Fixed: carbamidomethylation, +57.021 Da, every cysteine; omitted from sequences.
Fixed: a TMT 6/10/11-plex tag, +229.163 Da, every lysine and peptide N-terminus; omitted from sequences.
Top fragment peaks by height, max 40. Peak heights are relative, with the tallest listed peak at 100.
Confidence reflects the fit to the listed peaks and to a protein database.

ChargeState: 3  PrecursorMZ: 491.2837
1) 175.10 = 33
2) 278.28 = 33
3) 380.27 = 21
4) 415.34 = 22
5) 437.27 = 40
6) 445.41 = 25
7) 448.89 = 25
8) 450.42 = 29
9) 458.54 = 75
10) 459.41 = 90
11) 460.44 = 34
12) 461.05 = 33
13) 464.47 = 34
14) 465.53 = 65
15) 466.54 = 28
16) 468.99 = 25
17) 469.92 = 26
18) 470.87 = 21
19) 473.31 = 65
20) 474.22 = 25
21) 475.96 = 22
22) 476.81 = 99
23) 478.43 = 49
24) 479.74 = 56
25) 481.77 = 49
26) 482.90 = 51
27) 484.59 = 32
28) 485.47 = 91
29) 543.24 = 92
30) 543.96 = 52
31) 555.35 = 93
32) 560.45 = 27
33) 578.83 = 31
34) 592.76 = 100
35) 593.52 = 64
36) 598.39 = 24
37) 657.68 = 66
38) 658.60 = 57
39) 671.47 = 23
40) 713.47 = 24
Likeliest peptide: RACAAGTPAVIR 99%
Formula: C59[13C]4H111N20[15N]O17S; From protein: Host cell factor 1 (HCFC1, P51610); Measured neutral mass: 1470.829 Da; Order not shown by the fragments: A2-A5, G6-T7
Fragment ions: 175.10: y_1; 380.27: b_5²⁺; 450.42: b_7-H2O²⁺; 458.54: y_4; 459.41: b_7²⁺; 485.47: precursor-H2O³⁺; 543.24: b_9²⁺; 543.96: y_11²⁺; 555.35: y_5; 592.76: b_10²⁺; 671.47: b_4-NH3; 713.47: y_7

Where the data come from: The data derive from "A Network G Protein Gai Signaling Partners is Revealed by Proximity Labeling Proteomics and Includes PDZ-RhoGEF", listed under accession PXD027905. Material from Homo sapiens was analysed. The proteins had been digested by trypsin. Setup: Orbitrap Fusion, CID. Expect fragment mass errors of up to 0.5 m/z.